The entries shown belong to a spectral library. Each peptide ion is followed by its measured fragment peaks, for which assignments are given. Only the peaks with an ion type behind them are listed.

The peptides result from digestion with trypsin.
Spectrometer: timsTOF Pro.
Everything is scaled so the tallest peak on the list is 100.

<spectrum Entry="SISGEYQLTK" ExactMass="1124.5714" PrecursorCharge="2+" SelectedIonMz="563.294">
<x>230.154 248.161 274.104 292.130 361.243 410.721 437.166 454.228 489.303 554.288 634.368 652.366 781.406 838.433 925.463</x>
<I>2 2 4 2 4 2 2 3 8 4 3 15 4 17 100</I>
<label>"y2-H2O" "y2" "internal-SGE" "internal-YQ" "y3" "y7-H2O^2" "internal-SGEY" "y8-H2O^2" "y4" "parent-H2O^2" "y5-H2O" "y5" "y6" "y7" "y8"</label>
</spectrum>
Probability: 99%